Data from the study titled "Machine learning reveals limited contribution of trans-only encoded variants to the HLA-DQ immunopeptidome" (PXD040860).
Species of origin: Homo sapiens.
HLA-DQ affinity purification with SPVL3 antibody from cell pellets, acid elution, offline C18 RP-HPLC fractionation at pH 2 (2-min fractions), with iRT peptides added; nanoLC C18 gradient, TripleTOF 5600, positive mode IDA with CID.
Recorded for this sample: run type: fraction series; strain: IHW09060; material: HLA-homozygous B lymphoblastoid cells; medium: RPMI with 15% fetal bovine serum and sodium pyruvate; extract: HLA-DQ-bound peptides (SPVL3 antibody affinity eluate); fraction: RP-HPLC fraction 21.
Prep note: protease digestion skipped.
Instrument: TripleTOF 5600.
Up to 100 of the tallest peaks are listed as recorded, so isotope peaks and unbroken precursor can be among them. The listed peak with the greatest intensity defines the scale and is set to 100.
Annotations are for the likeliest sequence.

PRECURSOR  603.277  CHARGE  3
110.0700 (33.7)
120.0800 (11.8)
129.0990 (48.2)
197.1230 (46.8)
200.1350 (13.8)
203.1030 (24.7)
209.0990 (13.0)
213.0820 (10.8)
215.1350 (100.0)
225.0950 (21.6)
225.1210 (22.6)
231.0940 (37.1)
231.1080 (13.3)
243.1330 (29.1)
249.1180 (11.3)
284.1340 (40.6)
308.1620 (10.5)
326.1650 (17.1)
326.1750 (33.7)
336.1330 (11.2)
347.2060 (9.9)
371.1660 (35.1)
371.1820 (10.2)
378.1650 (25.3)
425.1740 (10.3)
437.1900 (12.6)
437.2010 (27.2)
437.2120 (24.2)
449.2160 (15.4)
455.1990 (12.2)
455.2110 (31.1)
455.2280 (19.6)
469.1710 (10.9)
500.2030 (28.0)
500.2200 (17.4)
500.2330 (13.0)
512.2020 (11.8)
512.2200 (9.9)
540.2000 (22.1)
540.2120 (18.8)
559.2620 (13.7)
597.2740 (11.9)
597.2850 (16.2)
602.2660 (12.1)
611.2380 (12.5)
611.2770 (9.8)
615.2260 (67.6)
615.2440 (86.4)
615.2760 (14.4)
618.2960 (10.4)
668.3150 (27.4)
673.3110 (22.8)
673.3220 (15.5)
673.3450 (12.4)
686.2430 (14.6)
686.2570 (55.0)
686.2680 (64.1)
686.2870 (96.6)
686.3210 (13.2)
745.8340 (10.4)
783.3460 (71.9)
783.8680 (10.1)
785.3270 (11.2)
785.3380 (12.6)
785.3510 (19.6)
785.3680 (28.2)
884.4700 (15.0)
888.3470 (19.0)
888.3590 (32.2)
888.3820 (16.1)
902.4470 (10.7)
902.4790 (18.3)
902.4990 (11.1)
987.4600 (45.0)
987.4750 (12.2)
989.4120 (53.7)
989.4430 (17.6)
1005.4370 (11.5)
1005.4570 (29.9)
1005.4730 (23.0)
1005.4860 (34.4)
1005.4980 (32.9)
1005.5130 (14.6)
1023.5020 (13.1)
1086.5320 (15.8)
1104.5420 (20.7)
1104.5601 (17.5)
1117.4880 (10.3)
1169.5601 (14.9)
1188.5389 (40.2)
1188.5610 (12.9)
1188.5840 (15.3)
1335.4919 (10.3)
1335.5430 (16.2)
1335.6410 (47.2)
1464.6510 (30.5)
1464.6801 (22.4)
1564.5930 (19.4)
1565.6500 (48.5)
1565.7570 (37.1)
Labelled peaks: 284.1340: y3 +HAG; 371.1660: y4 +S; 500.2030: y5 +E; 615.2440: y6 +D; 686.2680: y7 +A; 785.3380: y8 +V; 888.3470: y9 +C; 989.4120: y10 +T; 1117.4880: y11 +K; 559.2620: y11++; 1188.5389: y12 +A; 1335.6410: y13 +F; 668.3150: y13++; 1464.6510: y14 +E; 1565.6500: y15 +T; 783.3460: y15++; 243.1330: b2 +EL; 1023.5020: b9; 597.2850: b11++ +VA; 225.1210: b2-H2O; 326.1750: b3-H2O; 455.2110: b4-H2O; 673.3220: b6-H2O; 902.4470: b8-H2O; 1005.4730: b9-H2O; 1104.5420: b10-H2O; 215.1350: a2; 597.2740: precursor-H2O+++; 200.1350: internal-AK; 203.1030: internal-TE-CO; 209.0990: internal-HA; 213.0820: internal-TE-H2O; 225.0950: internal-SH; 231.0940: internal-TE; 347.2060: internal-FAK; 378.1650: internal-TEF; 425.1740: internal-ESHA; 469.1710: internal-DESH; 110.0700: imm(H); 120.0800: imm(F)
Possible identities:
1. ELTEFAKTCVADESHAG (confidence 0.99)
Mods: none | Elemental formula: C76H118N20O29S | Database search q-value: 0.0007 | From protein: Albumin (ALB, P02769) | Protein positions: 69-85 | Observed mass: 1806.809 Da | Order not shown by the fragments: E1-L2, H15-G17